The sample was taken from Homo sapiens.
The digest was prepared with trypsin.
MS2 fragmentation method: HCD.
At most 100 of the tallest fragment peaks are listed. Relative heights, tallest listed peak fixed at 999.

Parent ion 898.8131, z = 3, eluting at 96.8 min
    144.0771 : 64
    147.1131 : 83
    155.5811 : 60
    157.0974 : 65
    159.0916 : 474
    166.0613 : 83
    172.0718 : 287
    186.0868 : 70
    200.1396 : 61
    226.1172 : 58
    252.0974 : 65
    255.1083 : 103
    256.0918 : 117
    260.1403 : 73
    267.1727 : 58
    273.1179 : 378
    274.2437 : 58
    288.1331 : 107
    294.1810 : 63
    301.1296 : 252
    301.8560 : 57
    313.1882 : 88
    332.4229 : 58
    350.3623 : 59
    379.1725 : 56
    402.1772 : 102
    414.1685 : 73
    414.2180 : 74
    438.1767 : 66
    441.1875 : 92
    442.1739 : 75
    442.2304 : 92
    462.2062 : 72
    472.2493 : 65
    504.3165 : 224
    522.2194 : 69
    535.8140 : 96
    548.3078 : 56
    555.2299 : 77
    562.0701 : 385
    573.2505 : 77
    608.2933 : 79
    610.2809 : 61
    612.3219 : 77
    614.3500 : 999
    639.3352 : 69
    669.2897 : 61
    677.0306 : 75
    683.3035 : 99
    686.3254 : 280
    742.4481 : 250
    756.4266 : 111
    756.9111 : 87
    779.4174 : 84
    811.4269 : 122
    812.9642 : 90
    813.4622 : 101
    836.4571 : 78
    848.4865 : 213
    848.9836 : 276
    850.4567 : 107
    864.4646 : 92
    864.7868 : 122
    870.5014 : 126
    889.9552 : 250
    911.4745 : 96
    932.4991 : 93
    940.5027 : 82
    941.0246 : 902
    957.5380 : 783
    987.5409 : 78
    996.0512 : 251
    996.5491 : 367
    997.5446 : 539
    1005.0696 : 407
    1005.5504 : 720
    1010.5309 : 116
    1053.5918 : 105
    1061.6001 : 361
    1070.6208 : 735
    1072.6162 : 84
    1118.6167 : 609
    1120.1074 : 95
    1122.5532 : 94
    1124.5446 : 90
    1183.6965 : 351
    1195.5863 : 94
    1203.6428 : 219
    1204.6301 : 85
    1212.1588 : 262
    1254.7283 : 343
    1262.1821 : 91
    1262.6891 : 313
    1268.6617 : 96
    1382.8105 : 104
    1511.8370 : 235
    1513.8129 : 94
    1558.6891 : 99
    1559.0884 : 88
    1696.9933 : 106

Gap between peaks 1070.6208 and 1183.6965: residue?
That is a gap of 113.0757, so it matches leucine or isoleucine (L/I) (residue mass 113.0841).

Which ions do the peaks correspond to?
{"144.0771": "a1", "147.1131": "y1", "159.0916": "immonium W", "172.0718": "b1", "186.0868": "internal QG", "226.1172": "internal PQ", "255.1083": "b2-H2O", "256.0918": "b2-NH3", "260.1403": "internal TW-CO", "273.1179": "b2", "288.1331": "internal TW", "301.1296": "internal WN", "313.1882": "internal QAL", "402.1772": "internal TWN", "441.1875": "b3-H2O", "442.1739": "b3-NH3", "442.2304": "internal QALE", "535.8140": "y9++", "555.2299": "b4-H2O", "614.3500": "y5", "686.3254": "b5", "742.4481": "y6", "756.4266": "y13++", "812.9642": "y14++", "813.4622": "y14++ isotope", "848.4865": "y15++", "848.9836": "y15++ isotope", "870.5014": "y7", "940.5027": "y8-NH3", "941.0246": "y17++", "957.5380": "y8", "996.0512": "y18-H2O++", "996.5491": "y18-NH3++", "1053.5918": "y9-NH3", "1061.6001": "y19++", "1070.6208": "y9", "1118.6167": "y20++", "1183.6965": "y10", "1254.7283": "y11", "1262.1821": "y22++", "1382.8105": "y12", "1511.8370": "y13"}

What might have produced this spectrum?
[Carbamyl]-QTWNLQGQALEQAIISQKPQLEK
Est. probability: 99%
Competing matches: none in contention

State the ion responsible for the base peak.
Peak m/z 614.3500 -> y5: the last 5 residues (PQLEK), charge 1+.

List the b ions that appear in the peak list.
b1, b2 and b5.